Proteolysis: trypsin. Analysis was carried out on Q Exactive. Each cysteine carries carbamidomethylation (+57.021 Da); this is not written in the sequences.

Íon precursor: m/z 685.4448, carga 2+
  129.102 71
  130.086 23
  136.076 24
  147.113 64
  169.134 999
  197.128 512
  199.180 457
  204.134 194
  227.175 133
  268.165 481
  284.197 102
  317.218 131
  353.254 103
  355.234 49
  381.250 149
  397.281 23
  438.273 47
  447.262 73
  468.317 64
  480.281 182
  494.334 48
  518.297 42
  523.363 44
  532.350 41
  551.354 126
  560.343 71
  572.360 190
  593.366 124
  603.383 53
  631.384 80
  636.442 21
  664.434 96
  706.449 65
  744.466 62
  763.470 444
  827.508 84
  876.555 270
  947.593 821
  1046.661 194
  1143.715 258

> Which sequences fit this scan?
LLPVALGLLYLGK
Confidence: very high, 99%
Could also be: none

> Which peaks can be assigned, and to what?
147.113  y1
204.134  y2
317.218  y3
480.281  y4
593.366  y5
706.449  y6
763.470  y7
876.555  y8
947.593  y9
1046.661  y10
1143.715  y11
572.360  y11^2+
227.175  b2
494.334  b5
664.434  b7
129.102  y1-H2O
130.086  y1-NH3
199.180  a2
636.442  a7
169.134  internal PV-CO
197.128  internal PV
268.165  internal PVA
284.197  internal VAL
355.234  internal ALGL
381.250  internal LPVA
397.281  internal LGLL
438.273  internal PVALG
447.262  internal GLLY
551.354  internal PVALGL
136.076  Imm-Y

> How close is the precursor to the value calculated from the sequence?
Error +0.4 ppm vs. calculated m/z 685.4445.

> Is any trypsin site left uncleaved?
None.

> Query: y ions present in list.
y1, y2, y3, y4, y5, y6, y7, y8, y9, y10 and y11.